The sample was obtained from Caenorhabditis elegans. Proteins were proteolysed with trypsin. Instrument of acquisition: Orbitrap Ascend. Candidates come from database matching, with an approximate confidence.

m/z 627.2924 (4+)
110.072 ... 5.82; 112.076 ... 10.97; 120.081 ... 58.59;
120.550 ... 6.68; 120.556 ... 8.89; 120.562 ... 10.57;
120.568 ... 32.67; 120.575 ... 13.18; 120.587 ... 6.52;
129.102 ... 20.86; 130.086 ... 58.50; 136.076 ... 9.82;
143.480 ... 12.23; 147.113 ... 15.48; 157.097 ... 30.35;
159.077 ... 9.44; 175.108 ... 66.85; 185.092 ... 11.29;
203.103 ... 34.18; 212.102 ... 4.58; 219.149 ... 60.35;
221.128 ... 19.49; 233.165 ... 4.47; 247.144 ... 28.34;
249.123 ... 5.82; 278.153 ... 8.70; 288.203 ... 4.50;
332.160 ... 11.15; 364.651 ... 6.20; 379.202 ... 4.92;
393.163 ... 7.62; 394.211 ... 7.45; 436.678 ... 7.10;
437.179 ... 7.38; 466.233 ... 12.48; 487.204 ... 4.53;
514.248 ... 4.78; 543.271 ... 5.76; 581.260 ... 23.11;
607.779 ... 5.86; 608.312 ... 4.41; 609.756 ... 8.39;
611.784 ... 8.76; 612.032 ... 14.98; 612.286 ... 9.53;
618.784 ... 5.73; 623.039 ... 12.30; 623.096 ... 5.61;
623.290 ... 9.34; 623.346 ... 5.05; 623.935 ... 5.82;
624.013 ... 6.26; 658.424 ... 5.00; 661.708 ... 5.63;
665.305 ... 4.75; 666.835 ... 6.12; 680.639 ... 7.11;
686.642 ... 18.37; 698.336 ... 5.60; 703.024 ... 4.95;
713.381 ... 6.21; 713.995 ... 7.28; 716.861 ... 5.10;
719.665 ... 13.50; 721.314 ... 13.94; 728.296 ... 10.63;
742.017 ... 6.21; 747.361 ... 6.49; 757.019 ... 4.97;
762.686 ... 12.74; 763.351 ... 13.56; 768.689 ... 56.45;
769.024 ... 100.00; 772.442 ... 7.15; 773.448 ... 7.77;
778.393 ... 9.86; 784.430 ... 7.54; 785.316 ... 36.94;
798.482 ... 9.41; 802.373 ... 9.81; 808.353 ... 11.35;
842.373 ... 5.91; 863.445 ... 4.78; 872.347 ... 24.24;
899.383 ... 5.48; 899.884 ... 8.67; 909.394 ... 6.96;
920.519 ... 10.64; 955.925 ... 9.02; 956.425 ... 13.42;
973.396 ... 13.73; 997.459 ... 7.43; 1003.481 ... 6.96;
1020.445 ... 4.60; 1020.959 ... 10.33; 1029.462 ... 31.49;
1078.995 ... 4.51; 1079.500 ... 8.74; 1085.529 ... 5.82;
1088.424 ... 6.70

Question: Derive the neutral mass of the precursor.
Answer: A neutral mass of 2505.140 Da follows from (m/z − 1.00728) × 4.

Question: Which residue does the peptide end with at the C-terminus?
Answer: Lysine [K].

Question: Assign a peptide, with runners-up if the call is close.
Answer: TTFVFLDHLKDTDTSGM[Oxidation]DSTMK (0.99)

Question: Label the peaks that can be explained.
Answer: 147.113 = y(1), 278.153 = y(2), 379.202 = y(3), 466.233 = y(4), 581.260 = y(5), 728.296 = y(6), 364.651 = y(6) 2+, 785.316 = y(7), 393.163 = y(7) 2+, 872.347 = y(8), 436.678 = y(8) 2+, 973.396 = y(9), 487.204 = y(9) 2+, 1088.424 = y(10), 899.383 = y(16) 2+, 955.925 = y(17) 2+, 1029.462 = y(18) 2+, 686.642 = y(18) 3+, 1078.995 = y(19) 2+, 719.665 = y(19) 3+, 768.689 = y(20) 3+, 802.373 = y(21) 3+, 203.103 = b(2), 1020.959 = b(18) 2+, 129.102 = y(1)-H2O, 130.086 = y(1)-NH3, 721.314 = y(7)-CH4SO, 808.353 = y(8)-CH4SO, 909.394 = y(9)-CH4SO, 997.459 = y(18)-CH4SO 2+, 185.092 = b(2)-H2O, 332.160 = b(3)-H2O, 175.108 = a(2), 623.039 = precursor-NH3 4+, 219.149 = int FV-CO, 221.128 = int TF-CO, 247.144 = int FV, 249.123 = int TF, 394.211 = int FVF, 110.072 = H immonium, 120.081 = F immonium, 437.179 = y(8) 2+ iso1, 623.290 = precursor-NH3 4+ iso1, 769.024 = y(20) 3+ iso1, 899.884 = y(16) 2+ iso1, 956.425 = y(17) 2+ iso1, 1079.500 = y(19) 2+ iso1

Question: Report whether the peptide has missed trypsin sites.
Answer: 1: after K10.